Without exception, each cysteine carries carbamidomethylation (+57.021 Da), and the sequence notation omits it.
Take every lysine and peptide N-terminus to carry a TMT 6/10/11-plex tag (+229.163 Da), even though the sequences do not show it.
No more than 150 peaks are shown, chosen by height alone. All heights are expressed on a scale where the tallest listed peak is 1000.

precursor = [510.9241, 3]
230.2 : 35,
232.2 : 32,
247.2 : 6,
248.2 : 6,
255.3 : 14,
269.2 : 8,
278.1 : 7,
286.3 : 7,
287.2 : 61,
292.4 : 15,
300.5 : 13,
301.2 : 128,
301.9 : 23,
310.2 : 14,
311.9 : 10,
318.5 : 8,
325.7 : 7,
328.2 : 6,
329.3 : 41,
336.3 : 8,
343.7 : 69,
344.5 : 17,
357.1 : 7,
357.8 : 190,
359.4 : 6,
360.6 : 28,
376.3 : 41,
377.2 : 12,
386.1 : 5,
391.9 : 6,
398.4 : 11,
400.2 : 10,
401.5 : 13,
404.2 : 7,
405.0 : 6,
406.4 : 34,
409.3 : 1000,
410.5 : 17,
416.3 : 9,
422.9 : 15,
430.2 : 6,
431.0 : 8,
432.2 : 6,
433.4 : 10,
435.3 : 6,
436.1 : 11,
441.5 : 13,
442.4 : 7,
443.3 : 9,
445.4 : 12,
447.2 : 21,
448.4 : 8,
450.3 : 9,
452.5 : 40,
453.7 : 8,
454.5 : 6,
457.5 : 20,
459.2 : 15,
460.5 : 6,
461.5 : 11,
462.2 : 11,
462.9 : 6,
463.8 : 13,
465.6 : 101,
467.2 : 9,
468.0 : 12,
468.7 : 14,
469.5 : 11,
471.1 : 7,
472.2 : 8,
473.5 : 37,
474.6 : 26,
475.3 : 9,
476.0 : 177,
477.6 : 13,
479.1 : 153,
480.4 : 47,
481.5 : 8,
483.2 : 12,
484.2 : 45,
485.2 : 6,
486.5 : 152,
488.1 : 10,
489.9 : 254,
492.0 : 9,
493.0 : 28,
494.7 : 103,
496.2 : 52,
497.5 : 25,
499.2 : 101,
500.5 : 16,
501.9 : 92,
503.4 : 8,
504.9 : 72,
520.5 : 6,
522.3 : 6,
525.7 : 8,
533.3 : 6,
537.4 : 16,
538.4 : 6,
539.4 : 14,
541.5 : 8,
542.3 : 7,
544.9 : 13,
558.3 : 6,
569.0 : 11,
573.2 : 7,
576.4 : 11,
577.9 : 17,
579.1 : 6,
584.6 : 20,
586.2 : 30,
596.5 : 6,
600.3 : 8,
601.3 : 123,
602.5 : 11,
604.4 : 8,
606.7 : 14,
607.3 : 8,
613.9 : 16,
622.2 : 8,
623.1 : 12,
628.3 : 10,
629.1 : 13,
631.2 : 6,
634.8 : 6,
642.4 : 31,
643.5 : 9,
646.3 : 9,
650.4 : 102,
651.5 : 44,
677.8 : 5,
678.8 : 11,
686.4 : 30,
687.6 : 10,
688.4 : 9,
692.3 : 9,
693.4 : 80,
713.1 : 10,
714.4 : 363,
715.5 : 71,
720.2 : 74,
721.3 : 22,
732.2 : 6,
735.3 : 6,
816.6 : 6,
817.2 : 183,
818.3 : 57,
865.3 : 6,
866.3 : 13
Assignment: M[Oxidation]SHLPPDFEGR (firm)
Formula: C64[13C]4H104N17[15N]O20S; Monoisotopic mass: 1529.7500 Da; Explained intensity: 46%; Bond coverage: 4 of 10; Protein: Vacuolar protein sorting-associated protein 28 homolog (VPS28, Q9UK41); Taxon: Homo sapiens; Observed mass: 1529.750 Da; Order taken from the database: M1-H3, P6-E9, G10-R11
Fragment assignments: 232.2: y2; 301.2: b3²⁺; 357.8: b4²⁺; 360.6: y6²⁺; 406.4: b5²⁺; 409.3: y7²⁺; 465.6: y8²⁺; 601.3: b3; 650.4: b9²⁺; 714.4: b4; 715.5: b4 M+1; 720.2: y6; 721.3: y6 M+1; 817.2: y7; 818.3: y7 M+1

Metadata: Sample origin: Homo sapiens. Conditions of this sample: run type: fraction series; material: hiPSC-derived pancreatic endocrine cells and adult pancreatic islets (mixed in TMT pool); extract: basic pH reversed-phase peptide fraction. Digested with trypsin. Instrument used: Orbitrap Fusion. Fragmentation used: CID. Fragment masses are of low resolution, good to about 0.5 m/z.